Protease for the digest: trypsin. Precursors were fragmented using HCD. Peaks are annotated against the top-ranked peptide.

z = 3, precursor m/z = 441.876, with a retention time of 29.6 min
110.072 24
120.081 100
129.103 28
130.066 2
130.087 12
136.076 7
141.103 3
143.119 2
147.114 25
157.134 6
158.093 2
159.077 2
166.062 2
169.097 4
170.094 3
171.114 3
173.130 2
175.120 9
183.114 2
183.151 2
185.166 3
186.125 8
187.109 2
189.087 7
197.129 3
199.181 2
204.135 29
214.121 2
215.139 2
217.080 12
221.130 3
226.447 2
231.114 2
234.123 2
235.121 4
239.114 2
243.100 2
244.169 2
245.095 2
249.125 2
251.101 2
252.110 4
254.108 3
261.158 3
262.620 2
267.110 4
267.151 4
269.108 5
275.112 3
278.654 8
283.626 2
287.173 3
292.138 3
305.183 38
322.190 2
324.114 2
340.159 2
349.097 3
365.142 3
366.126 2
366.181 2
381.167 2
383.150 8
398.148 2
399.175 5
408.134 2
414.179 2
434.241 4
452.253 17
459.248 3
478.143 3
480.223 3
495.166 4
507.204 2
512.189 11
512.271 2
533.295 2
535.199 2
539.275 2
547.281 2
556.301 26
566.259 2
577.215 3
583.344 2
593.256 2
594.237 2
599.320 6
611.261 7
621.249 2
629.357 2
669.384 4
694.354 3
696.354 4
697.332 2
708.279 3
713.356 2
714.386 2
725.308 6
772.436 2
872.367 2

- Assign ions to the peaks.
  120.081 is Imm-F; 305.183 is y3; 204.135 is y2; 129.103 is y1-H2O; 147.114 is y1; 110.072 is Imm-H; 452.253 is y4; 130.087 is y1-NH3; 512.189 is b4; 186.125 is y2-H2O; 383.150 is b3; 611.261 is b5; 725.308 is b6; 599.320 is y5; 269.108 is internal MH; 434.241 is y4-H2O; 267.110 is internal HE; 495.166 is b4-NH3; 480.223 is internal HEVN; 287.173 is y3-H2O; 365.142 is b3-H2O; 221.130 is internal FT-CO; 708.279 is b6-NH3; 187.109 is y2-NH3; 249.125 is internal FT; 366.181 is internal HEV; 159.077 is internal TG; 366.126 is b3-NH3; 239.114 is internal HE-CO; 872.367 is b7; 594.237 is b5-NH3; 231.114 is internal FT-H2O; 214.121 is internal VN; 713.356 is y6; 593.256 is b5-H2O; 398.148 is internal MHE

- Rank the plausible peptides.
  #1 NMHEVNFFTGK (99%)

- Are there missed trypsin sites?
  No, none.

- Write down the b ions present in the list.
  b3, b4, b5, b6 and b7.

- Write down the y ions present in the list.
  y1, y2, y3, y4, y5 and y6.

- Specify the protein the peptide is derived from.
  Lipoxygenase (CFC21_032429, A0A9R1EZA0), residues 601 to 611; the same sequence is also encoded elsewhere (other genes: 5).